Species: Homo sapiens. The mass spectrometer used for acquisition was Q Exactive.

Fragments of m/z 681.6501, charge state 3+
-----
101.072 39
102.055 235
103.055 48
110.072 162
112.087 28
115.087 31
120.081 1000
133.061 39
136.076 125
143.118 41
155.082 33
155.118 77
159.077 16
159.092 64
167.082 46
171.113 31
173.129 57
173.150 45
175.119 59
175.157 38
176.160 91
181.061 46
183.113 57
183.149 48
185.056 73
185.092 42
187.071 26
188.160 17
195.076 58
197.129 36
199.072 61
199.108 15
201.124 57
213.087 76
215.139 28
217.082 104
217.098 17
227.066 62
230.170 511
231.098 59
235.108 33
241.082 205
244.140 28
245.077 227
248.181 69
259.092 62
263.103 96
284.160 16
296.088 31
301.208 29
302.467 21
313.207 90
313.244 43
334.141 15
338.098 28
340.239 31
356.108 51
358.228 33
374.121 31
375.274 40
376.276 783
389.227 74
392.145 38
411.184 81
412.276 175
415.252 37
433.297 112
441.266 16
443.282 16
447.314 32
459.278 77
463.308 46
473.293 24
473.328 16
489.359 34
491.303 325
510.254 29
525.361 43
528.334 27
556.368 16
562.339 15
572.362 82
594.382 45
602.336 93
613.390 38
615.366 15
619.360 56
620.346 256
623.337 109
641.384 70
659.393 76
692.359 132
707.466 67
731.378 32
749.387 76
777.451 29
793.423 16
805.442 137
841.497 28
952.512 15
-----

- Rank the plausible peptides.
  [TMT6plex]-T[Phospho]VLS[Phospho]LFDEEEDK[TMT6plex]
Match confidence: almost certain, 99%

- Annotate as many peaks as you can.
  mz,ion
102.055,immonium E
120.081,immonium F
217.082,DE-CO internal
227.066,DE-H2O internal
230.170,cleaved tag
231.098,EE-CO internal
235.108,FD-CO internal
241.082,EE-H2O internal
245.077,DE internal
259.092,EE internal
263.103,FD internal
356.108,DEE-H2O internal
374.121,DEE internal
376.276,y(1)
392.145,FDE internal
411.184,b(1)
412.276,b(2)-H3PO4
473.293,y(2)-H2O
491.303,y(2)
510.254,b(2)
525.361,b(3)-H3PO4
602.336,y(3)-H2O
620.346,y(3)
623.337,b(3)
692.359,b(4)-H3PO4
731.378,y(4)-H2O
749.387,y(4)
805.442,b(5)-H3PO4
952.512,b(6)-H3PO4

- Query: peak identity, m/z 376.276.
  m/z 376.276 is identified as y(1), representing the last residue (K), charge 1+.

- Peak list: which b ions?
  b1, b2 and b3.

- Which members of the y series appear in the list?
  y1, y2, y3 and y4.

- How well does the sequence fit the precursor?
  The error is -0.9 ppm relative to the theoretical m/z of 681.6507.